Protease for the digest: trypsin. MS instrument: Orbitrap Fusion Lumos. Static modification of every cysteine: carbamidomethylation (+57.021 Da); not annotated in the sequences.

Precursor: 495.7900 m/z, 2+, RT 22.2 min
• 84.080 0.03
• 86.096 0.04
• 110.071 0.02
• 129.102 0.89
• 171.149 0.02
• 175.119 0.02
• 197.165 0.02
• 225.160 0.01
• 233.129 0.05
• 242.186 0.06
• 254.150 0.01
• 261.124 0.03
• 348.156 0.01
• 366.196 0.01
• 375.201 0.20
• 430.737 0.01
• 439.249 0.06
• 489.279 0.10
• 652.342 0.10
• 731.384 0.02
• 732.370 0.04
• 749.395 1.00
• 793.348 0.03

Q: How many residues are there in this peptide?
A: 8 residues.

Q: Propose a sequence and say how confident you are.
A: IKPYSLNR
How sure: confident
Other possibilities: none in contention

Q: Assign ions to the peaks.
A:
749.395	y(6)
375.201	y(6)++
489.279	y(4)
652.342	y(5)
242.186	b(2)
439.249	y(7)++
233.129	PY-CO internal
86.096	imm. L/I
732.370	y(6)-NH3
84.080	imm. K-NH3
261.124	PY internal
175.119	y(1)
731.384	y(6)-H2O
366.196	y(6)-H2O++
225.160	b(2)-NH3
348.156	PYS internal
430.737	y(7)-NH3++

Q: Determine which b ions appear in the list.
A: b2.